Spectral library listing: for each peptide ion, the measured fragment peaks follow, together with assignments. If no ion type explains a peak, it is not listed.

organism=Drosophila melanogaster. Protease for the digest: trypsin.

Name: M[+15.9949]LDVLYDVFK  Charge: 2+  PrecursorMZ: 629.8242
120.081	100	immonium F
129.102	38	y1-H2O
130.087	21	y1-NH3
136.076	53	immonium Y
147.113	30	y1
197.129	18	b2-CH4SO
233.132	66	a2
261.127	27	b2
294.183	29	y2
376.153	22	b3
393.252	17	y3
671.343	35	y5
784.428	23	y6
883.485	19	y7
998.524	47	y8
Reliability: high

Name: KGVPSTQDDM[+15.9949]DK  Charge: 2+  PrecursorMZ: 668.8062
129.102	45	y1-H2O
130.087	9	y1-NH3
147.113	19	y1
168.114	8	b2-H2O
169.098	7	b2-NH3
186.124	19	b2
257.198	19	a3
262.142	11	y2
263.069	9	DM[+15.9949] internal
267.182	28	b3-H2O
285.193	62	b3
345.177	10	y3-CH4SO
409.175	15	y3
460.207	9	y4-CH4SO
494.718	11	y9-CH4SO^2
524.205	11	y4
526.712	15	y9^2
636.810	47	prec-CH4SO^2
644.256	14	PSTQDD internal
660.293	9	prec-NH3^2
928.430	14	b9
955.368	13	y8
988.425	76	y9-CH4SO
1052.425	100	y9
1190.502	9	b11
1208.515	15	y11
Reliability: high